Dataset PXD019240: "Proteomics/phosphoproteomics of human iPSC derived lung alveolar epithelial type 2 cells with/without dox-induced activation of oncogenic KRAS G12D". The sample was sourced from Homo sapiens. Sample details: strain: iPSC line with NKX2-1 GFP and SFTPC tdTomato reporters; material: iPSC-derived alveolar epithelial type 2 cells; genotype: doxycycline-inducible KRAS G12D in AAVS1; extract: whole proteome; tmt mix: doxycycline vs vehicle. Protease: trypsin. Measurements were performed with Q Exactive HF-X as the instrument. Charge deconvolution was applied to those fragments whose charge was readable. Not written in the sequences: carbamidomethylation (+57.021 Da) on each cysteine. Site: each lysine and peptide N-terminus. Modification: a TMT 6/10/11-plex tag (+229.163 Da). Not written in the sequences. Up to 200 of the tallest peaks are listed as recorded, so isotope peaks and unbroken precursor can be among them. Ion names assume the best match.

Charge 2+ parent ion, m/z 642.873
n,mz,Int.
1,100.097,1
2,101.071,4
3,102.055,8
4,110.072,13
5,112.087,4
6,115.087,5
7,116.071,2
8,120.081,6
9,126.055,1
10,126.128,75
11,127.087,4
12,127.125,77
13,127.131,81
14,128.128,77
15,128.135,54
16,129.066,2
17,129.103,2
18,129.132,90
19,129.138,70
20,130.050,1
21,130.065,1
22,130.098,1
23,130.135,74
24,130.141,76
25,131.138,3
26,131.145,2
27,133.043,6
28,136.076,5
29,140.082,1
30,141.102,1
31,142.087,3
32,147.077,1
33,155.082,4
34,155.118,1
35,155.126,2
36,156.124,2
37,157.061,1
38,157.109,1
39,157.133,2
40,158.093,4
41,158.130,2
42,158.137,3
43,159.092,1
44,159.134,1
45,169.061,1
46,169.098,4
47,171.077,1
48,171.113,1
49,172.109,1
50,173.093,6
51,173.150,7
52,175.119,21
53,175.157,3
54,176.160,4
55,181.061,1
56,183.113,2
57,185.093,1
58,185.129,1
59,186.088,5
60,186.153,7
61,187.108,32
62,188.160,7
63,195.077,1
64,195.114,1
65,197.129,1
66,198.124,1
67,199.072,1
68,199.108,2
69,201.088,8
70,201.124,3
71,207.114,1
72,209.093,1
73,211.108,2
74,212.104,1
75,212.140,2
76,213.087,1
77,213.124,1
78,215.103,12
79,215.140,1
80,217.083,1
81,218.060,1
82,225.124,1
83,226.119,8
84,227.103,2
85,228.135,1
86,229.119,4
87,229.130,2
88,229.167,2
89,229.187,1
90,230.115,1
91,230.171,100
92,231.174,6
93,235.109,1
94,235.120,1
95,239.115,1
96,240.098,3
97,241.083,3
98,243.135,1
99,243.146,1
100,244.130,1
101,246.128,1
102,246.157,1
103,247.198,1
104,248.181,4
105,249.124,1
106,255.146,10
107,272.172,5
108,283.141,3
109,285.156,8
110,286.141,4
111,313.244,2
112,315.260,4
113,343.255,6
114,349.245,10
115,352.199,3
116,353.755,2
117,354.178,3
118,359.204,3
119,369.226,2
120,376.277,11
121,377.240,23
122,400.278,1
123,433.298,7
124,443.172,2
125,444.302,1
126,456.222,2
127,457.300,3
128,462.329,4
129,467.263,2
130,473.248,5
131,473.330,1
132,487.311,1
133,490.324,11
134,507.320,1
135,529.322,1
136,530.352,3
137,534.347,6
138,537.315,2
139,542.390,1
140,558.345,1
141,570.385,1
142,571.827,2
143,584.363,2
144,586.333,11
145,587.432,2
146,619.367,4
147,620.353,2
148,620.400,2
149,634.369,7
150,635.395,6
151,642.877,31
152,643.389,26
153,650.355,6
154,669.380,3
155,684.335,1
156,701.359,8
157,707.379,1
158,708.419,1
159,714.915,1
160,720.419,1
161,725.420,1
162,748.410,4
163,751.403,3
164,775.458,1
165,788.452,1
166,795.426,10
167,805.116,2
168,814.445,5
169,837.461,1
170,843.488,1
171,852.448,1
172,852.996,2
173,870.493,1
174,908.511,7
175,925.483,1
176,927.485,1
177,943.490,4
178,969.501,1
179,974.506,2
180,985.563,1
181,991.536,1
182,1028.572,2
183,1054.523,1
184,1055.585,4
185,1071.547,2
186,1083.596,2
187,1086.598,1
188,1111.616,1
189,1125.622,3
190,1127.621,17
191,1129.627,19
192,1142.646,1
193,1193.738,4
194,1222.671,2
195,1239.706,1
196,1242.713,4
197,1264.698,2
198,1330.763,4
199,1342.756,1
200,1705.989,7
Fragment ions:
m/z 376.277: y_1 +K
m/z 433.298: y_2 +G
m/z 534.347: y_3 +T
m/z 635.395: y_4 +T
m/z 795.426: y_5 +C
m/z 908.511: y_6 +I
m/z 377.240: b_1 +F
m/z 490.324: b_2 +I
m/z 650.355: b_3 +C
m/z 751.403: b_4 +T
m/z 852.448: b_5 +T
m/z 349.245: a_1
m/z 462.329: a_2
m/z 642.877: p++
m/z 120.081: imm(F)
m/z 133.043: imm(C(cam))
m/z 230.171: cleaved tag
m/z 126.128: reporter
m/z 127.125: reporter
m/z 127.131: reporter
m/z 128.128: reporter
m/z 128.135: reporter
m/z 129.132: reporter
m/z 129.138: reporter
m/z 130.135: reporter
m/z 130.141: reporter
m/z 131.138: reporter
m/z 131.145: reporter
m/z 231.174: cleaved tag isotope
Sequences that fit:
  FICTTGK	very high, 99%
Chemical formula: C52[13C]8H99N11[15N]2O15S; Matched intensity: 64%; Cleavages seen: 6 of 6; Residues whose order the peaks leave open: none